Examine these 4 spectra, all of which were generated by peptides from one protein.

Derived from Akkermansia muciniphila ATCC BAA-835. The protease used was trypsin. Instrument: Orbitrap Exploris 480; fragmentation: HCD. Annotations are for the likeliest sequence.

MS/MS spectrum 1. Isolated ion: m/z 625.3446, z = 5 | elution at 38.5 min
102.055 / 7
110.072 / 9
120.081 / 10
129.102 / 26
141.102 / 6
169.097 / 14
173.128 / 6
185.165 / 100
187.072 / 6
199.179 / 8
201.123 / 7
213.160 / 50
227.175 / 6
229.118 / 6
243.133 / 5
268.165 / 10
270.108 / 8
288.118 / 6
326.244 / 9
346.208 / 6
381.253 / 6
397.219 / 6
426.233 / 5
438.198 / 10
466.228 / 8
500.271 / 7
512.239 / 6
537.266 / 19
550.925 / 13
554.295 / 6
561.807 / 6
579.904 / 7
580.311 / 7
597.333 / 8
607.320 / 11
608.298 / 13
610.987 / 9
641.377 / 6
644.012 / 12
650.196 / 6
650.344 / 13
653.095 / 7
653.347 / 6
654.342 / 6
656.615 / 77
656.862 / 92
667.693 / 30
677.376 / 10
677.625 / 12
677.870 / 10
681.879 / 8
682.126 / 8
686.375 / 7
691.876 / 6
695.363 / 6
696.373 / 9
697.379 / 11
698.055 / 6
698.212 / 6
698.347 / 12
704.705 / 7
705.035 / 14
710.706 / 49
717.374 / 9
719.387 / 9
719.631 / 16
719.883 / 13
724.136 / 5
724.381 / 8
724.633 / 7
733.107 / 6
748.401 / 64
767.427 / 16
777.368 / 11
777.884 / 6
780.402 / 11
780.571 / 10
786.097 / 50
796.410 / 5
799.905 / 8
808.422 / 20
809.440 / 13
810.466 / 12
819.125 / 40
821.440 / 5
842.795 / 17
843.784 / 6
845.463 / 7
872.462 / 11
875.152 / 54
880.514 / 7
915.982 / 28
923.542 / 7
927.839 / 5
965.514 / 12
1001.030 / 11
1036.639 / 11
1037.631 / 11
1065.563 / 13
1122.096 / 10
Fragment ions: y4 at 346.208, y7 at 717.374, y8 at 845.463, y14^2 at 686.375, y16^2 at 808.422, y17^2 at 872.462, y18^2 at 915.982, y18^3 at 610.987, y19^2 at 965.514, y19^3 at 644.012, y20^2 at 1001.030, y20^3 at 667.693, y21^2 at 1065.563, y21^3 at 710.706, y22^2 at 1122.096, y22^3 at 748.401, y23^3 at 786.097, y24^3 at 819.125, y25^3 at 842.795, y26^3 at 875.152, y28^3 at 927.839, b2 at 213.160, b5 at 500.271, b6 at 597.333, b8 at 767.427, b9 at 880.514, y1-H2O at 129.102, y2-NH3 at 201.123, y14-H2O^2 at 677.376, y14-NH3^2 at 677.870, y16-NH3^2 at 799.905, b7-H2O at 650.344, a2 at 185.165, internal PA-CO at 141.102, internal PA at 169.097, internal EG at 187.072, internal IL-CO at 199.179, internal IL at 227.175, internal VE at 229.118, internal LE at 243.133, internal PAV at 268.165, internal EGT-H2O at 270.108, internal EGT at 288.118, internal VIL at 326.244, immonium E at 102.055
Proposed peptide: LVEGTPAVILEAVSKDEANAAKAKLEEAGAK (confidence 99%)

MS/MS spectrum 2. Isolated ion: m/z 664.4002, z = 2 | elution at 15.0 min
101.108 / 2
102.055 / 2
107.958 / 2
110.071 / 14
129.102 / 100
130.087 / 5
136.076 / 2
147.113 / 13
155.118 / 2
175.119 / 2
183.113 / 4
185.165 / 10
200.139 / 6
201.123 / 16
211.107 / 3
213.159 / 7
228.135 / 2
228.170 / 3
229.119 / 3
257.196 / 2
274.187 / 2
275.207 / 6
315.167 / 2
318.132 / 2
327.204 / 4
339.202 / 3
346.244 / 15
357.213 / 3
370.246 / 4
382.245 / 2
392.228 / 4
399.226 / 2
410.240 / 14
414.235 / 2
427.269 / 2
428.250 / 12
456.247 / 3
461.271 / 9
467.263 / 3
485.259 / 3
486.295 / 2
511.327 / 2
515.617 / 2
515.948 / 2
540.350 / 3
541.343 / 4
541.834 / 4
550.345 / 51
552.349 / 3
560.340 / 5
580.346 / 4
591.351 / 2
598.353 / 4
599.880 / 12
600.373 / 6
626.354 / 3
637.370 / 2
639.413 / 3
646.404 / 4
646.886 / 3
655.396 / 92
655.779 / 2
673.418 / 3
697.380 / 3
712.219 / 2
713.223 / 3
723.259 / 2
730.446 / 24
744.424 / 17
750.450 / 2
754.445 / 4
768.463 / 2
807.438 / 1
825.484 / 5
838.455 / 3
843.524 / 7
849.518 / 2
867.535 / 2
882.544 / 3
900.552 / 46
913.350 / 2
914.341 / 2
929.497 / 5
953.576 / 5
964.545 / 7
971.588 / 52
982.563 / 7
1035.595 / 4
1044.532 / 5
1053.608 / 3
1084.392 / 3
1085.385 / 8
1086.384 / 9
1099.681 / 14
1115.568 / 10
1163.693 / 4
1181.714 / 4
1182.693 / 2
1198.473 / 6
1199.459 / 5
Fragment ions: y1 at 147.113, y2 at 275.207, y3 at 346.244, y4 at 461.271, y5 at 560.340, y6 at 673.418, y7 at 730.446, y8 at 843.524, y9 at 900.552, y10 at 971.588, y10^2 at 486.295, y11 at 1099.681, y11^2 at 550.345, y12^2 at 599.880, b2 at 229.119, b3 at 357.213, b4 at 428.250, b6 at 598.353, b8 at 768.463, b9 at 867.535, b10 at 982.563, b12^2 at 591.351, y1-H2O at 129.102, y1-NH3 at 130.087, y2-H2O at 257.196, y9-H2O at 882.544, y10-H2O at 953.576, y11-H2O^2 at 541.343, y11-NH3^2 at 541.834, y12-NH3 at 1181.714, b2-H2O at 211.107, b3-H2O at 339.202, b4-H2O at 410.240, b5-H2O at 467.263, b6-H2O at 580.346, b7-H2O at 637.370, b8-H2O at 750.450, b9-H2O at 849.518, b10-H2O at 964.545, a1 at 102.055, a2 at 201.123, prec-H2O^2 at 655.396, internal KA at 200.139, internal GLG at 228.135, internal VK at 228.170, internal DAK at 315.167, internal KAGL at 370.246, internal VDAK at 414.235, immonium K at 101.108
Proposed peptide: EVKAGLGLVDAKK (confidence 99%)
Probably co-isolated: VLADGQPTQTGLK/2 at m/z 664.36, with b2 at 213.159, b4 at 399.226, b5 at 456.247, y7 at 744.424, y10 at 1044.532, y11 at 1115.568

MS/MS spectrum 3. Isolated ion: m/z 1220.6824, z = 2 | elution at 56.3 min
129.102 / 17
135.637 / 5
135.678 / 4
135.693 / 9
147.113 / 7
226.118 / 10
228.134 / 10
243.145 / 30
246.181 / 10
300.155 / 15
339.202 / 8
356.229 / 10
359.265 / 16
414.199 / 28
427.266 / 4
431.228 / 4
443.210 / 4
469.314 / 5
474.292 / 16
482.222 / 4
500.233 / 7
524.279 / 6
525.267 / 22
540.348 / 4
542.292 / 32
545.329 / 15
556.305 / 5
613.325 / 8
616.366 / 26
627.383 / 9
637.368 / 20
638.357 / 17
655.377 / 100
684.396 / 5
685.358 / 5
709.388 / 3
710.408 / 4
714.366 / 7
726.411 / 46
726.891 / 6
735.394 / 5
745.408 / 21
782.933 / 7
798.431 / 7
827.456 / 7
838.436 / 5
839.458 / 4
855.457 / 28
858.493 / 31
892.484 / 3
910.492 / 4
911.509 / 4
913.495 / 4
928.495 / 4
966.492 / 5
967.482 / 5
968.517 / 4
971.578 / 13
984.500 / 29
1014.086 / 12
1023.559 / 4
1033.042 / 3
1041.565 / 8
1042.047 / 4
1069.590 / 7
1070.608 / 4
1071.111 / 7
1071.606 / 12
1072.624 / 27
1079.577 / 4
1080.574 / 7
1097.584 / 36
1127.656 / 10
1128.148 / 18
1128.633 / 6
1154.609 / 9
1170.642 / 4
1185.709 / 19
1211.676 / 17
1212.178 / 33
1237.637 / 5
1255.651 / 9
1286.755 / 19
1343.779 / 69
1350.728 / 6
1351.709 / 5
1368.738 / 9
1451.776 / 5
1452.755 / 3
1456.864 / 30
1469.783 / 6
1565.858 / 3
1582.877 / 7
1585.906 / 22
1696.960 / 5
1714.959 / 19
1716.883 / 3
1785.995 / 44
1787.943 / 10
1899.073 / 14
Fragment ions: y1 at 147.113, y2 at 246.181, y3 at 359.265, y4 at 474.292, y5 at 545.329, y6 at 616.366, y7 at 745.408, y8 at 858.493, y9 at 971.578, y10 at 1072.624, y11 at 1185.709, y12 at 1286.755, y13 at 1343.779, y14 at 1456.864, y15 at 1585.906, y16 at 1714.959, y17 at 1785.995, y18 at 1899.073, y19^2 at 1014.086, y20^2 at 1071.111, y21^2 at 1127.656, b3 at 300.155, b4 at 414.199, b5 at 542.292, b6 at 655.377, b7 at 726.411, b8 at 855.457, b9 at 984.500, b10 at 1097.584, b11 at 1154.609, b12 at 1255.651, b13 at 1368.738, b14 at 1469.783, b14^2 at 735.394, b15 at 1582.877, y1-H2O at 129.102, b5-H2O at 524.279, b5-NH3 at 525.267, b6-H2O at 637.368, b6-NH3 at 638.357, b7-NH3 at 709.388, b8-NH3 at 838.436, b9-H2O at 966.492, b9-NH3 at 967.482, b10-H2O at 1079.577, b12-H2O at 1237.637, b13-H2O at 1350.728, b13-NH3 at 1351.709, b14-H2O at 1451.776, b14-NH3 at 1452.755, b15-H2O^2 at 782.933, b20-NH3^2 at 1033.042, a6 at 627.383, a10 at 1069.590, prec-H2O^2 at 1211.676, prec-NH3^2 at 1212.178, internal IN at 228.134, internal NK at 243.145, internal INK at 356.229, internal NKIA at 427.266, internal INKI at 469.314, y20^2 isotope at 1071.606, y21^2 isotope at 1128.148
Proposed peptide: ADINKIAEELGTLTILEAADLVK (confidence 99%)

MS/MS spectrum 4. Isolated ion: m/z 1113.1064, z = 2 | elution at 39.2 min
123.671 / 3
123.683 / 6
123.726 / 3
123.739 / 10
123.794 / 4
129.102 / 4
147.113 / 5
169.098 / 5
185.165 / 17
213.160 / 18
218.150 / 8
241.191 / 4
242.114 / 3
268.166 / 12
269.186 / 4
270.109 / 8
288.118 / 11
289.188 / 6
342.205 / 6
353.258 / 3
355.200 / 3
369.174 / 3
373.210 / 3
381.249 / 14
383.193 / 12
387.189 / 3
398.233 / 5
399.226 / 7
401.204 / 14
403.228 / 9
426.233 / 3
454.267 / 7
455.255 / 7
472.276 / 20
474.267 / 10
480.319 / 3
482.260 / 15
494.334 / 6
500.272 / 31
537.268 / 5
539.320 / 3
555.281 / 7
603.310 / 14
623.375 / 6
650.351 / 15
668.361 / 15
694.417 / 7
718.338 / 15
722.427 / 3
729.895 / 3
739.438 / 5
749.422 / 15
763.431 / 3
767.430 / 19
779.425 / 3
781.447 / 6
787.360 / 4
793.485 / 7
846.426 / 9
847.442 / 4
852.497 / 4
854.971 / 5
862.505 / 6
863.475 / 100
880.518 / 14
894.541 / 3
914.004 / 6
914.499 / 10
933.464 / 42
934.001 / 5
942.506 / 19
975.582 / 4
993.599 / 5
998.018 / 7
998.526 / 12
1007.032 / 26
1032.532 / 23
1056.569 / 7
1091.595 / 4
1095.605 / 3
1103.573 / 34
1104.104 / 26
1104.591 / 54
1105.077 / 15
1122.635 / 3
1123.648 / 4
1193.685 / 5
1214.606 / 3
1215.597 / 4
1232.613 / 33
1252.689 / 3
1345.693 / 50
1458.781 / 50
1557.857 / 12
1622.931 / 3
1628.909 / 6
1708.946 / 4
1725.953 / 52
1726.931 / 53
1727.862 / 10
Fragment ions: y1 at 147.113, y2 at 218.150, y3 at 289.188, y4 at 403.228, y5 at 474.267, y6 at 603.310, y7 at 718.338, y8 at 846.426, y9 at 933.464, y10 at 1032.532, y11 at 1103.573, y12 at 1232.613, y13 at 1345.693, y14 at 1458.781, y14^2 at 729.895, y15 at 1557.857, y15^2 at 779.425, y16 at 1628.909, y17 at 1725.953, y17^2 at 863.475, y18^2 at 914.004, y19^2 at 942.506, y20^2 at 1007.032, y21^2 at 1056.569, b2 at 213.160, b3 at 342.205, b4 at 399.226, b5 at 500.272, b7 at 668.361, b8 at 767.430, b9 at 880.518, b10 at 993.599, b11 at 1122.635, b12 at 1193.685, y1-H2O at 129.102, y12-H2O at 1214.606, y12-NH3 at 1215.597, y17-NH3^2 at 854.971, y19-NH3^2 at 934.001, y20-H2O^2 at 998.018, y20-NH3^2 at 998.526, b5-H2O at 482.260, b7-H2O at 650.351, b8-H2O at 749.422, b9-H2O at 862.505, b10-H2O at 975.582, a2 at 185.165, a5 at 472.276, a8 at 739.438, prec-H2O^2 at 1104.104, prec-NH3^2 at 1104.591, internal PA at 169.098, internal PAV at 268.166, internal EGT-H2O at 270.109, internal EGT at 288.118, internal PAVI at 381.249, internal VEGT at 387.189, internal PAVIL at 494.334, internal PAVILE at 623.375, y18^2 isotope at 914.499, b11 isotope at 1123.648
Proposed peptide: LVEGTPAVILEAVSKDEANAAK (confidence 99%)

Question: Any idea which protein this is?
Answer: Large ribosomal subunit protein bL12 (rplL, B2UQY3).

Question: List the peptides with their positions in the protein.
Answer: ADINKIAEELGTLTILEAADLVK (2-24), EVKAGLGLVDAKK (77-89), LVEGTPAVILEAVSKDEANAAK (90-111), LVEGTPAVILEAVSKDEANAAKAKLEEAGAK (90-120).

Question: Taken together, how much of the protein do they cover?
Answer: They cover 67 of 124 residues (54%).